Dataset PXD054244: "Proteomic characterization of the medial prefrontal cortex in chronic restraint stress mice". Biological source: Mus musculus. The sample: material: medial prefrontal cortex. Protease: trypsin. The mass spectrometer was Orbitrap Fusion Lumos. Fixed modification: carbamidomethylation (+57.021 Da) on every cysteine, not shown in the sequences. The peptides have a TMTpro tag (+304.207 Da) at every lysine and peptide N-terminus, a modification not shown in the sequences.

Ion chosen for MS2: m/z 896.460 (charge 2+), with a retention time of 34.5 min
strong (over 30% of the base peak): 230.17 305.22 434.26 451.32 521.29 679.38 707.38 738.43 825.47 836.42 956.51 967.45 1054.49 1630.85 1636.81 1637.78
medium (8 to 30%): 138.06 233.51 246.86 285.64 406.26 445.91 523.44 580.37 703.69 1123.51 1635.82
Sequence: ESWEMSSAEK
Posterior probability: 99%
Modified residues: only the fixed ones | Chemical formula: C65[13C]14H124N14[15N]4O26S | Calculated mass: 1790.9006 Da | Bonds covered: 8 of 9 | Source protein: Peptidyl-prolyl cis-trans isomerase FKBP4 (Fkbp4, P30416) | Neutral mass: 1790.905 Da | Order not shown by the fragments: S7-A8
Matched peaks: y1+ (451.32), y2+ (580.37), y4+ (738.43), y5+ (825.47), y6+ (956.51), b1+ (434.26), b2+ (521.29), b3+ (707.38), b4+ (836.42), b5+ (967.45), b6+ (1054.49), b7-H2O+ (1123.51), a1+ (406.26), a3+ (679.38), cleaved tag (305.22)